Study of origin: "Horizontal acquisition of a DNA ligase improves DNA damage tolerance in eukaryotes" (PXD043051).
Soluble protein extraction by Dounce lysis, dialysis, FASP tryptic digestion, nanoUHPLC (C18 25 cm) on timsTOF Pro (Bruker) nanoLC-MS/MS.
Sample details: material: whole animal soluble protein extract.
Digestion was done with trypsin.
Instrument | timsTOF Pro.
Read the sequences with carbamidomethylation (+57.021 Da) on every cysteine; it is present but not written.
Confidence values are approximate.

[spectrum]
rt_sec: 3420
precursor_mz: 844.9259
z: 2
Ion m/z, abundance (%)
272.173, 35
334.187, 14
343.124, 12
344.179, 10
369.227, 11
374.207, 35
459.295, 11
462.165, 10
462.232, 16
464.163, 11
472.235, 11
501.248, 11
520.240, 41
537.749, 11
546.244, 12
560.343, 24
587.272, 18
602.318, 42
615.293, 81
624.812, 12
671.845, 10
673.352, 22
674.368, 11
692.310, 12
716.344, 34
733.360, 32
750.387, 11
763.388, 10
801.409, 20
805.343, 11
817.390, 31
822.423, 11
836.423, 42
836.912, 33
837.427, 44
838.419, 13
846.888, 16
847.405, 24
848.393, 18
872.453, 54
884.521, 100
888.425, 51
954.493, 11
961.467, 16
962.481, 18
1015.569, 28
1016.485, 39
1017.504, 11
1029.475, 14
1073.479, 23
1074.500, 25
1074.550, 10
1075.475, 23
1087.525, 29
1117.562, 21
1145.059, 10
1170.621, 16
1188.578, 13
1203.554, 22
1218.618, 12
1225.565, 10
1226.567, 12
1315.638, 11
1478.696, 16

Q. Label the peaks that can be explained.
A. {"y2 +PR": 272.173, "y5 +PMD": 615.293, "y6 +T": 716.344, "y7 +T": 817.390, "y8 +A": 888.425, "y9 +Q": 1016.485, "y10 +A": 1087.525, "y12 +LD": 1315.638, "y13 +Y": 1478.696, "b3 +PLY": 374.207, "b5 +LD": 602.318, "b6 +A": 673.352, "b7 +Q": 801.409, "b8 +A": 872.453, "b10 +TT": 1074.550}

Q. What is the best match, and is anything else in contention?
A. PLYLDAQATTPMDPR
Confidence: 99%
Competing matches: n/a

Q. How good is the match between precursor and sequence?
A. Calculation gives m/z 844.9193, hence an error of +7.9 ppm.

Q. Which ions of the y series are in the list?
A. y2, y5, y6, y7, y8, y9, y10, y12 and y13.

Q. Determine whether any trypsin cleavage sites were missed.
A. It has none.

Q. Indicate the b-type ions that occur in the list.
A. b3, b5, b6, b7, b8 and b10.